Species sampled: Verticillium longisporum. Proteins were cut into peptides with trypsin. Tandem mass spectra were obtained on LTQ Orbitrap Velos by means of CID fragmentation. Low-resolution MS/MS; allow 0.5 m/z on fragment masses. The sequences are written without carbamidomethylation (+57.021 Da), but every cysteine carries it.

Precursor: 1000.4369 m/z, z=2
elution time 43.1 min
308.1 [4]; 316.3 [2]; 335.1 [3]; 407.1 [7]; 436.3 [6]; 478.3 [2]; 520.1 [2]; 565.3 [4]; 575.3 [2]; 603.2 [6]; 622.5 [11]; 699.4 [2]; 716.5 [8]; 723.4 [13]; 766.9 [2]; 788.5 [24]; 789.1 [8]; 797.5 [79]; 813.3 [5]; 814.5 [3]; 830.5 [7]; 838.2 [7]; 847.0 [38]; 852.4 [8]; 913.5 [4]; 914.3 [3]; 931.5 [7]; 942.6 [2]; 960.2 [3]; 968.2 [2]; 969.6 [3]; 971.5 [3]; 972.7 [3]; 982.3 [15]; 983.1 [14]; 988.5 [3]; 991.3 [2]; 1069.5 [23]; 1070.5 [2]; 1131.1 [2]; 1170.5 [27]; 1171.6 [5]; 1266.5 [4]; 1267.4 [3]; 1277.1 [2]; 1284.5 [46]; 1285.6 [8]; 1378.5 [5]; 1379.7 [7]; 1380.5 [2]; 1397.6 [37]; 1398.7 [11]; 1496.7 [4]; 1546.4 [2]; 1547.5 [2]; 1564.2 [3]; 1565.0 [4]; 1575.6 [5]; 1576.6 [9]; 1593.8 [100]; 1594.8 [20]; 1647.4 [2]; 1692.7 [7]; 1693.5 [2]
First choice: FCVPVLNTGCETGETCR (confidence 0.99)
Mods: only the fixed ones
Chemical formula: C81H130N24O29S3
Calculated monoisotopic mass: 1998.8598 Da
Error: -0.3 ppm
Bond coverage: 14 of 16
Measured neutral mass: 1998.859 Da
Fragment ions:
308.1 [4] <b2>; 316.3 [2] <?>; 335.1 [3] <y2>; 407.1 [7] <b3>; 436.3 [6] <y3>; 478.3 [2] <?>; 520.1 [2] <?>; 565.3 [4] <y4>; 575.3 [2] <a5>; 603.2 [6] <b5>; 622.5 [11] <y5>; 699.4 [2] <?>; 716.5 [8] <b6>; 723.4 [13] <y6>; 766.9 [2] <?>; 788.5 [24] <y14-H2O^2>; 789.1 [8] <?>; 797.5 [79] <y14^2>; 813.3 [5] <b7-NH3>; 814.5 [3] <b7-NH3 13C>; 830.5 [7] <b7>; 838.2 [7] <?>; 847.0 [38] <y15^2>; 852.4 [8] <y7>; 913.5 [4] <b8-H2O>; 914.3 [3] <?>; 931.5 [7] <b8>; 942.6 [2] <?>; 960.2 [3] <?>; 968.2 [2] <?>; 969.6 [3] <?>; 971.5 [3] <b9-NH3>; 972.7 [3] <?>; 982.3 [15] <?>; 983.1 [14] <?>; 988.5 [3] <b9>; 991.3 [2] <?>; 1069.5 [23] <y9>; 1070.5 [2] <y9 13C>; 1131.1 [2] <?>; 1170.5 [27] <y10>; 1171.6 [5] <y10 13C>; 1266.5 [4] <y11-H2O>; 1267.4 [3] <y11-H2O 13C>; 1277.1 [2] <?>; 1284.5 [46] <y11>; 1285.6 [8] <y11 13C>; 1378.5 [5] <b12>; 1379.7 [7] <y12-H2O>; 1380.5 [2] <?>; 1397.6 [37] <y12>; 1398.7 [11] <y12 13C>; 1496.7 [4] <y13>; 1546.4 [2] <?>; 1547.5 [2] <?>; 1564.2 [3] <?>; 1565.0 [4] <?>; 1575.6 [5] <?>; 1576.6 [9] <y14-NH3>; 1593.8 [100] <y14>; 1594.8 [20] <y14 13C>; 1647.4 [2] <?>; 1692.7 [7] <y15>; 1693.5 [2] <?>